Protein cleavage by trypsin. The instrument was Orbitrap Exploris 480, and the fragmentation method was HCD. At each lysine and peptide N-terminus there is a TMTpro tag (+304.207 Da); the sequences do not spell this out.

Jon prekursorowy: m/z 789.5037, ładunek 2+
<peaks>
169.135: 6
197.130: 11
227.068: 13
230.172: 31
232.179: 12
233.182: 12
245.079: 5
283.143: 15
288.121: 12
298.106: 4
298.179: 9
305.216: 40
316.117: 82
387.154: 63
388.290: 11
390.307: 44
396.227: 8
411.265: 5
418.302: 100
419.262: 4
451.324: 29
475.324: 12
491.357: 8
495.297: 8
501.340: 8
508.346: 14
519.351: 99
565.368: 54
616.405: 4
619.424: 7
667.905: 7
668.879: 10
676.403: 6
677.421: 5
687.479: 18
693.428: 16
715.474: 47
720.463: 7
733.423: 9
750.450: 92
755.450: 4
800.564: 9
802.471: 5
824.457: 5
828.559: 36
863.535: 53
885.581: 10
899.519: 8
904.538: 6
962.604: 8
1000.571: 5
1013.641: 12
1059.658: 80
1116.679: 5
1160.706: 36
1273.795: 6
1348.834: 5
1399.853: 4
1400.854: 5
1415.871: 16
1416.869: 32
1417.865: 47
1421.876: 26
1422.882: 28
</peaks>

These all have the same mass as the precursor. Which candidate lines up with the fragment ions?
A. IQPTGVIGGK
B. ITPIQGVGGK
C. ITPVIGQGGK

Answer: C
Compare the matched b and y ions: 6 for A, 10 for B and 16 for C.

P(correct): 99%
Peaks accounted for:
mz,ion
418.30,b1
519.35,b2
750.45,y5
1059.66,y8
565.37,y3
863.54,y6
715.47,b4
390.31,a1
305.22,whole tag
1160.71,y9
828.56,b5
451.32,y1
687.48,a4
693.43,y4
508.35,y2
1013.64,b7
197.13,internal PV
885.58,b6
733.42,y5-17
298.18,internal TPV
800.56,a5
501.34,b2-18
962.60,y7
495.30,internal PVIGQ
491.36,a2
169.14,internal PV-28
676.40,y4-17
411.27,internal TPVI
616.41,b3